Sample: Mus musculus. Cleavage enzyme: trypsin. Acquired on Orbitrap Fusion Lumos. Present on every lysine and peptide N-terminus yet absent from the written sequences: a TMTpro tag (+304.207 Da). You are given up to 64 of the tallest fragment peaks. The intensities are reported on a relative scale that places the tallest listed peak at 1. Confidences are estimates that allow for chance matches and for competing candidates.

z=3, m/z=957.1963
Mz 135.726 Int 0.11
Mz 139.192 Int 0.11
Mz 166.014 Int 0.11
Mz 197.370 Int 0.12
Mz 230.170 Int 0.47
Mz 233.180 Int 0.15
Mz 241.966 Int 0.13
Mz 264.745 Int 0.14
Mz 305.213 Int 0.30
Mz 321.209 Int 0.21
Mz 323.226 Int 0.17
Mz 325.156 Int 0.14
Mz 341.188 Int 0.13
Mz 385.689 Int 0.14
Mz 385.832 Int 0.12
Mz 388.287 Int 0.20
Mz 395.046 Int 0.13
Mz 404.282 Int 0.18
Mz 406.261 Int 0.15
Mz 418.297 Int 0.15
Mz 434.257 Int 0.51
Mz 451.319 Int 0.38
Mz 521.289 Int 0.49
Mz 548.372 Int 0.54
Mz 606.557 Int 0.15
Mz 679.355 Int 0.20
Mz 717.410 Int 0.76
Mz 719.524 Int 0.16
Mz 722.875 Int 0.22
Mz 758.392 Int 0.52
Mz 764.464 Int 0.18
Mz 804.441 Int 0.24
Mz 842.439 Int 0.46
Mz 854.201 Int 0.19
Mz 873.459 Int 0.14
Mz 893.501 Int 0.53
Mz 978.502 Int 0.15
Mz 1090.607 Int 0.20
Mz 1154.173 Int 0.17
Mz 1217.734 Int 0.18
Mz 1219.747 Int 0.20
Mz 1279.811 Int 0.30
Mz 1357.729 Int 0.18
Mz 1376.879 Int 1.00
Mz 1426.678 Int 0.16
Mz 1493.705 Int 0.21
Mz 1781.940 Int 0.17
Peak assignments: 451.319 = y1, 1279.811 = y6, 1376.879 = y7, 434.257 = b1, 521.289 = b2, 717.410 = b4, 804.441 = b5, 978.502 = b7, 1493.705 = b12, 873.459 = b6-H2O, 406.261 = a1, 305.213 = tag ion
Candidate sequences: {"ESPVSSSSGNQEPPAVKEK": "90%"}
Elemental formula: C105[13C]21H208N26[15N]6O42
Theoretical neutral mass: 2868.5651 Da
Bonds covered: 8 of 18
Protein match: DmX-like protein 1 (Dmxl1, Q6PNC0)
Position in protein: 2391-2409
Measured neutral mass: 2868.567 Da
Order taken from the database: P3-V4, S8-E12, P14-E18